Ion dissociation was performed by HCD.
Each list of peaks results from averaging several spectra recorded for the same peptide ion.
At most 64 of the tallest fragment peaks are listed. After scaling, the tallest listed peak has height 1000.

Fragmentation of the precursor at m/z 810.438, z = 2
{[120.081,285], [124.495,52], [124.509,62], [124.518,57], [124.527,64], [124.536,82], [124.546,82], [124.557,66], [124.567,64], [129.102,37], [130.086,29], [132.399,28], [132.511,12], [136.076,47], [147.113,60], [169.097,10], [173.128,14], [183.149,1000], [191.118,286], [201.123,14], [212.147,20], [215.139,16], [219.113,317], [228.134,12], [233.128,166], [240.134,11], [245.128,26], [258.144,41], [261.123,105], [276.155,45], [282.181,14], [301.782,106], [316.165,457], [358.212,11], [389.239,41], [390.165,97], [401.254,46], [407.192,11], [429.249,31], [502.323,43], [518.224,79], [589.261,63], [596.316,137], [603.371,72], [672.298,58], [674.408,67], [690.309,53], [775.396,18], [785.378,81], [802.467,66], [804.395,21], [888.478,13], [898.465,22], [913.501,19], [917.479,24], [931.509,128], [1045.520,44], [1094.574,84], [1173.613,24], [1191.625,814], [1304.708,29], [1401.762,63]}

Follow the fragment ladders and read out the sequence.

Precursor m/z 810.438 at 2+ works out to 1618.861 Da neutral mass.

For the y series, read from the C-terminus and start from water plus a proton (19.018):
y1 147.113: +128.095 = K
y2 276.155: +129.042 = E
y3 389.239: +113.084 = L/I
y4 502.323: +113.084 = L/I
y5 603.371: +101.048 = T
y6 674.408: +71.037 = A
y7 802.467: +128.059 = Q
y8 931.509: +129.042 = E
y9 1094.574: +163.065 = Y
y10 1191.625: +97.051 = P
y11 1304.708: +113.083 = L/I
y12 1401.762: +97.054 = P
From the last y ion up to MH+: 218.11 = a gap that fits A + F (order open)

b series, read from the N-terminus, starting from a proton (1.007):
b2 219.113: +218.106 = a gap that fits A + F (order open)
b3 316.165: +97.052 = P
b4 429.249: +113.084 = L/I

Sequence with mass gaps: [gap 218.106]PLPYEQATLLEK. L is written for L/I.

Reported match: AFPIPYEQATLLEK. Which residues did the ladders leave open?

218.106 = AF (calculated 218.106)
Peptide mass: 1618.861 Da (calculated).

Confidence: very strong
Marked peaks:
147.113,y1
276.155,y2
389.239,y3
502.323,y4
603.371,y5
674.408,y6
802.467,y7
931.509,y8
1094.574,y9
1191.625,y10
596.316,y10++
1304.708,y11
1401.762,y12
219.113,b2
316.165,b3
429.249,b4
129.102,y1-H2O
130.086,y1-NH3
258.144,y2-H2O
913.501,y8-H2O
1173.613,y10-H2O
191.118,a2
401.254,a4
215.139,int. TL
233.128,int. PY-CO
245.128,int. FP
261.123,int. PY
358.212,int. FPI
390.165,int. PYE
518.224,int. PYEQ
589.261,int. PYEQA
690.309,int. PYEQAT
120.081,Imm-F
136.076,Imm-Y